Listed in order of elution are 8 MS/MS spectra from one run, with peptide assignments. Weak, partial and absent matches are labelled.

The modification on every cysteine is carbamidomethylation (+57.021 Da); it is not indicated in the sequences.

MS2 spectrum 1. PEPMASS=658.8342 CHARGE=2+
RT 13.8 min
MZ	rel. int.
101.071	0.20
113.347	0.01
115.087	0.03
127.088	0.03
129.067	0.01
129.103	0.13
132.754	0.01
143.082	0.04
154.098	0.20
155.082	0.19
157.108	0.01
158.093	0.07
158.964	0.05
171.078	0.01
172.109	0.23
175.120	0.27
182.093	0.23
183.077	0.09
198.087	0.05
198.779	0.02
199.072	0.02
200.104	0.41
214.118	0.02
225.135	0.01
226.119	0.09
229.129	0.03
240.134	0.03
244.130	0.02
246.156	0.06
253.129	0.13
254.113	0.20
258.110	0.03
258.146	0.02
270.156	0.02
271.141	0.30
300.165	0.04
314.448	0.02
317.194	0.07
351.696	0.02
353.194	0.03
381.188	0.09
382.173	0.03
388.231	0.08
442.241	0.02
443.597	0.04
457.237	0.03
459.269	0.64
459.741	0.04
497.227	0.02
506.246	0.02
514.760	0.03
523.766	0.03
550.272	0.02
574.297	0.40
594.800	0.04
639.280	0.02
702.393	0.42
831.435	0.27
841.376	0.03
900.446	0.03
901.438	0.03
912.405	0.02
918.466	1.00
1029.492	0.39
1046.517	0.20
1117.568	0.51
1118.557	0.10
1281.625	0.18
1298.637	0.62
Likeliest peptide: QAAQSEKDAAAAR
Posterior probability: 99%
Peak labels: y1 = 175.120 | y2 = 246.156 | y3 = 317.194 | y4 = 388.231 | y5 = 459.269 | y6 = 574.297 | y7 = 702.393 | y7 2+ = 351.696 | y8 = 831.435 | y9 = 918.466 | y9 2+ = 459.741 | y10 = 1046.517 | y10 2+ = 523.766 | y11 = 1117.568 | y12 2+ = 594.800 | b2 = 200.104 | b3 = 271.141 | y1-H2O = 157.108 | y1-NH3 = 158.093 | y2-NH3 = 229.129 | y3-NH3 = 300.165 | y5-NH3 = 442.241 | y9-H2O = 900.446 | y9-NH3 = 901.438 | y10-NH3 = 1029.492 | y10-H2O 2+ = 514.760 | y11-H2O 2+ = 550.272 | b2-H2O = 182.093 | b2-NH3 = 183.077 | b3-H2O = 253.129 | b3-NH3 = 254.113 | b4-H2O = 381.188 | b4-NH3 = 382.173 | b8-NH3 = 841.376 | b9-NH3 = 912.405 | a1 = 101.071 | a2 = 172.109 | internal AA-CO = 115.087 | internal AA = 143.082 | internal AAA = 214.118 | internal EK-H2O = 240.134 | internal KD = 244.130 | internal DAA = 258.110 | internal EK = 258.146

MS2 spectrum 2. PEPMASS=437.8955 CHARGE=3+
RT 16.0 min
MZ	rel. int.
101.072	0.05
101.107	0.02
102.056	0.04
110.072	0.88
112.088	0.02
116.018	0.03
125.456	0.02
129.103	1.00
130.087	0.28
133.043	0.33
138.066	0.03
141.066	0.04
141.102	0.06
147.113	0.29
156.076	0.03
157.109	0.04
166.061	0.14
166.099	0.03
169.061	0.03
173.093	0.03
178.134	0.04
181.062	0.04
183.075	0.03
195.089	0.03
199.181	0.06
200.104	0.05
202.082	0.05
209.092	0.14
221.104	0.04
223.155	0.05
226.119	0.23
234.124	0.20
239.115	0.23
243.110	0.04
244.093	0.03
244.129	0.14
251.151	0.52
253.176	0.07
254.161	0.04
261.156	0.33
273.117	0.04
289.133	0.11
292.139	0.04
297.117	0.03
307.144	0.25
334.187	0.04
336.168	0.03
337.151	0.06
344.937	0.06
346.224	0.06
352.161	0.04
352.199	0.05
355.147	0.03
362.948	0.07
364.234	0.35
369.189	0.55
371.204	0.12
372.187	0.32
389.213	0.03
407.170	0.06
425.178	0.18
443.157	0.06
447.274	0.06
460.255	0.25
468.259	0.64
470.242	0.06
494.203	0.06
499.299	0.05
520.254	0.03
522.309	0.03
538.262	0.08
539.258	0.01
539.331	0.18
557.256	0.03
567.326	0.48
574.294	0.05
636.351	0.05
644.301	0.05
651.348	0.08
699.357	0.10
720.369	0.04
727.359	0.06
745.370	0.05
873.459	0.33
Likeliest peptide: ILHTADSNAQNK
Posterior probability: 80%
Alternative assignments: IHLTADSNAQNK (confidence 20%)
The peaks leave doubt about the order of one residue pair.
Peak labels for the leading candidate: y1 = 147.113 | y2 = 261.156 | y3 = 389.213 | y4 = 460.255 | y5 = 574.294 | b3 = 364.234 | b6 = 651.348 | y1-H2O = 129.103 | y1-NH3 = 130.087 | y2-NH3 = 244.129 | y3-H2O = 371.204 | y3-NH3 = 372.187 | y6-NH3 = 644.301 | b3-H2O = 346.224 | b4-H2O = 447.274 | b7-H2O = 720.369 | a2 = 199.181 | internal SNA = 273.117 | internal LHT-H2O = 334.187 | internal LHT = 352.199 | internal HTAD = 425.178 | imm Q = 101.072 | imm K = 101.107 | imm H = 110.072
Probable second peptide in the scan: RPDVVCK (2+, m/z 437.24): b2 = 254.161 | y2 = 307.144 | b3 = 369.189 | b4 = 468.259 | b5 = 567.326 | b6 = 727.359

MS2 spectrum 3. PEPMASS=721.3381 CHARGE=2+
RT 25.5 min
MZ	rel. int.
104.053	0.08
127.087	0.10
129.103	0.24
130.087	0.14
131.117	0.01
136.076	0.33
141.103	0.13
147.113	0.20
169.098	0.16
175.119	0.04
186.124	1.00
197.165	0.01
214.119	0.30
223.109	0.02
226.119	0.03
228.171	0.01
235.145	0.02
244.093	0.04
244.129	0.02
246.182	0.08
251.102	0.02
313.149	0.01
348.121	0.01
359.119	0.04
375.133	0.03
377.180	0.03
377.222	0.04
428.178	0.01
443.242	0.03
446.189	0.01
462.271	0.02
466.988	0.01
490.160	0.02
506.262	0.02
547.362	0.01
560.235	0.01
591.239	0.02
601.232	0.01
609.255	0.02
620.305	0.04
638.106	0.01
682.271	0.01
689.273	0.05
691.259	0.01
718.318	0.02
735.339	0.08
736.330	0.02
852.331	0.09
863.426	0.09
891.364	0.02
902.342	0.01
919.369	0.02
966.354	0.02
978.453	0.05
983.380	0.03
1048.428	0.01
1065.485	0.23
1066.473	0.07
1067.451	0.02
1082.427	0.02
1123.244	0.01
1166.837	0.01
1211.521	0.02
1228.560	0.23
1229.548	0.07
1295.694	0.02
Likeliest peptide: NVYSDKDNEMVK
Posterior probability: 99%
Peak labels: y1 = 147.113 | y2 = 246.182 | y3 = 377.222 | y4 = 506.262 | y5 = 620.305 | y6 = 735.339 | y7 = 863.426 | y8 = 978.453 | y9 = 1065.485 | y10 = 1228.560 | b2 = 214.119 | b3 = 377.180 | y1-H2O = 129.103 | y1-NH3 = 130.087 | y2-H2O = 228.171 | y6-NH3 = 718.318 | y10-NH3 = 1211.521 | b8-NH3 = 919.369 | b9-NH3 = 1048.428 | a2 = 186.124 | internal YS-CO = 223.109 | internal NE = 244.093 | internal DK = 244.129 | internal YS = 251.102 | internal DNE = 359.119 | internal NEM = 375.133 | internal SDKD = 446.189 | internal DNEM = 490.160 | imm M = 104.053 | imm Y = 136.076

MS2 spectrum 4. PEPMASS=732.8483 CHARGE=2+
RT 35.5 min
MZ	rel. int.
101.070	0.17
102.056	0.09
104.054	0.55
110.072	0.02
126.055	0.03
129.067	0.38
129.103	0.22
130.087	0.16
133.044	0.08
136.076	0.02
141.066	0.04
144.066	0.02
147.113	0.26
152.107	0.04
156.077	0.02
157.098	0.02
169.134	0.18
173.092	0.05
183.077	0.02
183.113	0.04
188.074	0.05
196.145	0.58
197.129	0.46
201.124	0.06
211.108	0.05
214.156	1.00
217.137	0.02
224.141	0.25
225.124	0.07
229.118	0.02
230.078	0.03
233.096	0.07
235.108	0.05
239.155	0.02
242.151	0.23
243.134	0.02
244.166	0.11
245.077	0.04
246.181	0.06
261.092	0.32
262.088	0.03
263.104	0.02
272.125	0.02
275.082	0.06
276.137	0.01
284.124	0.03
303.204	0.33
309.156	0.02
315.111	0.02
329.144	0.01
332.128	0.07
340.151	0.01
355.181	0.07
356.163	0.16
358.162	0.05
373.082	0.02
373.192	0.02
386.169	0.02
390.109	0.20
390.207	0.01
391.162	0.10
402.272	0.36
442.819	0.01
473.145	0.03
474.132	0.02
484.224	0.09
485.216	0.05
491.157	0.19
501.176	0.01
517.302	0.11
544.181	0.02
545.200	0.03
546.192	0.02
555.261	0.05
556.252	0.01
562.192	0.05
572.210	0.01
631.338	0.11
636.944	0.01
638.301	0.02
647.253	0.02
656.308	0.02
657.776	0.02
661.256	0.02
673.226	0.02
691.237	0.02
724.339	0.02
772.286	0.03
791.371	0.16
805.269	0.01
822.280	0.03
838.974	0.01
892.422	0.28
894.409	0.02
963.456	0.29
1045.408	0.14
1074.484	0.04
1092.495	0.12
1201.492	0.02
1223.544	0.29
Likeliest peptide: QIMEATCNDVGVK
Posterior probability: 99%
Peak labels: y1 = 147.113 | y2 = 246.181 | y3 = 303.204 | y4 = 402.272 | y5 = 517.302 | y6 = 631.338 | y7 = 791.371 | y8 = 892.422 | y9 = 963.456 | y10 = 1092.495 | y11 = 1223.544 | b2 = 242.151 | b3 = 373.192 | y1-H2O = 129.103 | y1-NH3 = 130.087 | y10-H2O = 1074.484 | b2-H2O = 224.141 | b2-NH3 = 225.124 | b3-H2O = 355.181 | b3-NH3 = 356.163 | b4-H2O = 484.224 | b5-H2O = 555.261 | b6-H2O = 656.308 | b9-H2O = 1045.408 | b11-H2O = 1201.492 | a1 = 101.070 | a2 = 214.156 | precursor-NH3 2+ = 724.339 | internal VG = 157.098 | internal AT = 173.092 | internal ND = 230.078 | internal ME-CO = 233.096 | internal ME = 261.092 | internal TC = 262.088 | internal DVG = 272.125 | internal CN = 275.082 | internal NDV = 329.144 | internal MEA = 332.128 | internal NDVG = 386.169 | internal CND = 390.109 | internal TCND = 491.157 | imm E = 102.056 | imm M = 104.054 | imm C(cam) = 133.044

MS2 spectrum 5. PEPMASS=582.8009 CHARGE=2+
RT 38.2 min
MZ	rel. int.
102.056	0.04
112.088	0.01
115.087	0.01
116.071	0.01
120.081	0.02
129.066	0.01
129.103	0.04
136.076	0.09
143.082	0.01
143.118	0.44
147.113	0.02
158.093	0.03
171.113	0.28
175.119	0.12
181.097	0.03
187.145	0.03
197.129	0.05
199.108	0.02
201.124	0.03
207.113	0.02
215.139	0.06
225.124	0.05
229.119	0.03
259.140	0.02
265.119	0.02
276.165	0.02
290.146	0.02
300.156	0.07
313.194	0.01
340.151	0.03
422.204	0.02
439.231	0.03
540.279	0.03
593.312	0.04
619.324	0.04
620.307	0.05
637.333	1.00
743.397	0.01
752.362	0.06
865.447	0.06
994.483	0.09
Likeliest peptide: AVELDPTYTR
Posterior probability: 99%
Peak labels: y1 = 175.119 | y2 = 276.165 | y3 = 439.231 | y4 = 540.279 | y5 = 637.333 | y6 = 752.362 | y7 = 865.447 | y8 = 994.483 | b2 = 171.113 | b3 = 300.156 | y1-NH3 = 158.093 | y2-NH3 = 259.140 | y3-NH3 = 422.204 | y5-H2O = 619.324 | y5-NH3 = 620.307 | a2 = 143.118 | internal PT-H2O = 181.097 | internal PT = 199.108 | internal VE-CO = 201.124 | internal VE = 229.119 | internal TY = 265.119 | imm E = 102.056 | imm R-NH3 = 112.088 | imm Y = 136.076

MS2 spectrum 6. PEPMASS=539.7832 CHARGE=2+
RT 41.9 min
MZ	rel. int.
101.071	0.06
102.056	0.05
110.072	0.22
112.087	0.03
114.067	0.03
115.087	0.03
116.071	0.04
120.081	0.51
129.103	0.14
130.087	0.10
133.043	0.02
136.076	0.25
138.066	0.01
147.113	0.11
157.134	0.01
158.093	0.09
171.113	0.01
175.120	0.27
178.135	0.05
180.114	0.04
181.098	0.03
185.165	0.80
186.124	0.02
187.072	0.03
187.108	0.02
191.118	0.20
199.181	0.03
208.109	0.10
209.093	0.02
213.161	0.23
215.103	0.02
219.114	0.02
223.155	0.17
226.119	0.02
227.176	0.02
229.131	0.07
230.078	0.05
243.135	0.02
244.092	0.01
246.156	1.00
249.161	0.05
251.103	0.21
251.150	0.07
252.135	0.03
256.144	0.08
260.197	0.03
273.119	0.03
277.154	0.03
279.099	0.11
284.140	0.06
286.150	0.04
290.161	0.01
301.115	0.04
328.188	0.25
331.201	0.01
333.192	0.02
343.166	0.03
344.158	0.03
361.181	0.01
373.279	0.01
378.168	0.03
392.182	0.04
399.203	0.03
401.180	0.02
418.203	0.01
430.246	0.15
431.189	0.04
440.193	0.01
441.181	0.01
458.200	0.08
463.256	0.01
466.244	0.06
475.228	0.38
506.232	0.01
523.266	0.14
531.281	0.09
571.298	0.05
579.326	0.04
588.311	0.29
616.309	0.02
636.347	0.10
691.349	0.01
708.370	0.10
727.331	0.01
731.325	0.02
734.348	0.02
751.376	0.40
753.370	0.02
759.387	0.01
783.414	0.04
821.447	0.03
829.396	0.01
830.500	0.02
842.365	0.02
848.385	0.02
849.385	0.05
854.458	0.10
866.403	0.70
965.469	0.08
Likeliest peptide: LVDYLGGDAR
Posterior probability: 99%
Peak labels: y1 = 175.120 | y2 = 246.156 | y3 = 361.181 | y4 = 418.203 | y5 = 475.228 | y6 = 588.311 | y7 = 751.376 | y8 = 866.403 | y9 = 965.469 | b2 = 213.161 | b3 = 328.188 | y1-NH3 = 158.093 | y2-NH3 = 229.131 | y3-NH3 = 344.158 | y4-NH3 = 401.180 | y5-NH3 = 458.200 | y7-NH3 = 734.348 | y8-H2O = 848.385 | a2 = 185.165 | internal LG = 171.113 | internal DA = 187.072 | internal VD-CO = 187.108 | internal VD = 215.103 | internal GGD = 230.078 | internal GDA = 244.092 | internal YL-CO = 249.161 | internal DY-CO = 251.103 | internal YL = 277.154 | internal DY = 279.099 | internal GGDA = 301.115 | internal VDY = 378.168 | internal DYL = 392.182 | imm R-NH3 = 112.087 | imm Y = 136.076

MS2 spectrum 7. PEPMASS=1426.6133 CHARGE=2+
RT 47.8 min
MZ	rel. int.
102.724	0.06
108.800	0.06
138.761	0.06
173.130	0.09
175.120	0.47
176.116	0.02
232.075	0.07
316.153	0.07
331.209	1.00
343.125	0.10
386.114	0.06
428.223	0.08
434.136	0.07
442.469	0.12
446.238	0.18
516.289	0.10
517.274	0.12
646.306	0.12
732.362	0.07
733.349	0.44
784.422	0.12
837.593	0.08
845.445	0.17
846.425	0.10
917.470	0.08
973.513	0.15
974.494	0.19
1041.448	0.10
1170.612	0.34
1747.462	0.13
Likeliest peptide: ISDACVNCGACEGECPVGAISEANGVR
Posterior probability: 90%
Peak labels: y1 = 175.120 | y3 = 331.209 | y5 = 516.289 | y7 = 732.362 | y8 = 845.445 | y10 = 973.513 | b3 = 316.153 | y4-NH3 = 428.223 | a2 = 173.130 | internal AC = 232.075 | internal SDAC = 434.136

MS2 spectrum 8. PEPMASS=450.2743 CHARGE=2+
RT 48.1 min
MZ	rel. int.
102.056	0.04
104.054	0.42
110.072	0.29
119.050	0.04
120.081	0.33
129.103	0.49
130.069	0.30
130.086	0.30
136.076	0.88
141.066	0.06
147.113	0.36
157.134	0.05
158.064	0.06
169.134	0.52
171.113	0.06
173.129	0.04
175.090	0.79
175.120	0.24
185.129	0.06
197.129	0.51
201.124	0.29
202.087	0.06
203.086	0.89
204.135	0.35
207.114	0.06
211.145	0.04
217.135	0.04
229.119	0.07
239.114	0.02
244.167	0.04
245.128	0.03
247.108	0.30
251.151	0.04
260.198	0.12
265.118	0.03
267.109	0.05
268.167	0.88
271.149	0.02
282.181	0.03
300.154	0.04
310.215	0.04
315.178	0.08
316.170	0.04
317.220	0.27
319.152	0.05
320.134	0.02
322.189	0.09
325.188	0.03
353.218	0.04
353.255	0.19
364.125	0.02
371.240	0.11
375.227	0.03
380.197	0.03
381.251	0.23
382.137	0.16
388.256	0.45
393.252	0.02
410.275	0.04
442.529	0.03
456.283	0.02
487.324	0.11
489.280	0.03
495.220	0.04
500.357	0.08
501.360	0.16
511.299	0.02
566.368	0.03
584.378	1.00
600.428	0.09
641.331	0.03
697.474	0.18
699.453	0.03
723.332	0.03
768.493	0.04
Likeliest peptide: MAIPVALGK
Posterior probability: 99%
Peak labels: y1 = 147.113 | y2 = 204.135 | y3 = 317.220 | y4 = 388.256 | y5 = 487.324 | y5 2+ = 244.167 | y6 = 584.378 | y8 = 768.493 | b2 = 203.086 | b3 = 316.170 | y1-H2O = 129.103 | y1-NH3 = 130.086 | a2 = 175.090 | internal AI-CO = 157.134 | internal PV-CO = 169.134 | internal VA = 171.113 | internal AI = 185.129 | internal PV = 197.129 | internal IP = 211.145 | internal PVA = 268.167 | internal AIP = 282.181 | internal IPV = 310.215 | internal AIPV = 381.251 | imm M = 104.054

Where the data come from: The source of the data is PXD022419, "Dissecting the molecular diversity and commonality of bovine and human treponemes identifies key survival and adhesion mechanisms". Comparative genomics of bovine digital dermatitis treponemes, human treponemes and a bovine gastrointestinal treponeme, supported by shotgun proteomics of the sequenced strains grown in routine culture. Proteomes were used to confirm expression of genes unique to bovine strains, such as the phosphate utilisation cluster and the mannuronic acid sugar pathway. The sample: organism: Treponema sp. T19; material: cell pellet. Protease used: trypsin. Mass spectrometer used: Q Exactive.